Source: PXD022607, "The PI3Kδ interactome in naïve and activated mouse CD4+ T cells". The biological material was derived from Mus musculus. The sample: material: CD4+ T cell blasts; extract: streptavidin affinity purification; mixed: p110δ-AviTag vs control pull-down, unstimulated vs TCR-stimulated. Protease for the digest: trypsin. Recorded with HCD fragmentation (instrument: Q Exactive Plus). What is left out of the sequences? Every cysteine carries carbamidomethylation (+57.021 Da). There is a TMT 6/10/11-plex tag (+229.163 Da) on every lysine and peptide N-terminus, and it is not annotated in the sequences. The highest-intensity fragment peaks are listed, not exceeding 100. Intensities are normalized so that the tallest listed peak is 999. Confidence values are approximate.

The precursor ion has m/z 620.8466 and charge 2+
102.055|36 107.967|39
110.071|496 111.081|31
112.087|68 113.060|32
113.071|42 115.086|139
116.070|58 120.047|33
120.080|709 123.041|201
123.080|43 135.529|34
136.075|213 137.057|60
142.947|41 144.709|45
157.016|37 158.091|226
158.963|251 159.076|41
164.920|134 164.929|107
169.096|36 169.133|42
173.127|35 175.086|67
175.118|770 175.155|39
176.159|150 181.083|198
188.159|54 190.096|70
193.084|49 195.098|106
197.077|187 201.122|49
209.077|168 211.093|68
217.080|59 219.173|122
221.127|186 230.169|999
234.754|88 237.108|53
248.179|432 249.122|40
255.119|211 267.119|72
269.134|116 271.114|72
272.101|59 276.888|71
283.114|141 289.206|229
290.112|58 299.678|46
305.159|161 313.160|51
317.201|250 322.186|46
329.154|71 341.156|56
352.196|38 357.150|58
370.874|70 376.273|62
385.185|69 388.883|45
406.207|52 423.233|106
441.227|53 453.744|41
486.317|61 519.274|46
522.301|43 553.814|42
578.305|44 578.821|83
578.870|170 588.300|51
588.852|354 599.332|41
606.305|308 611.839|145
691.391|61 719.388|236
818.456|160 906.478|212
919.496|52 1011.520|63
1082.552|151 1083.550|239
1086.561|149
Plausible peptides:
#1 SW[+15.9949]SLVTFR (prob. 0.90)
PTMs: oxidation on W2; Elemental formula: C55[13C]4H90N13[15N]O15; Calculated monoisotopic mass: 1239.6815 Da; Precursor mass error: -2.3 ppm; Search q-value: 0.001; Protein: Plectin (Plec, Q9QXS1); Residues: 1053-1060; Measured neutral mass: 1239.679 Da; Residues the ladder does not order: none
Fragment ions: 112.087 is immonium R-NH3, 120.080 is immonium F, 158.091 is y1-NH3, 175.118 is y1, 230.169 is whole tag, 289.206 is a1, 305.159 is y2-NH3, 317.201 is b1, 322.186 is y2, 406.207 is y3-NH3, 423.233 is y3, 453.744 is y7-H2O++, 519.274 is b2, 522.301 is y4, 578.305 is a3, 588.300 is b3-H2O, 606.305 is b3, 611.839 is parent-H2O++, 691.391 is a4, 719.388 is b4, 818.456 is b5, 906.478 is y7-H2O, 919.496 is b6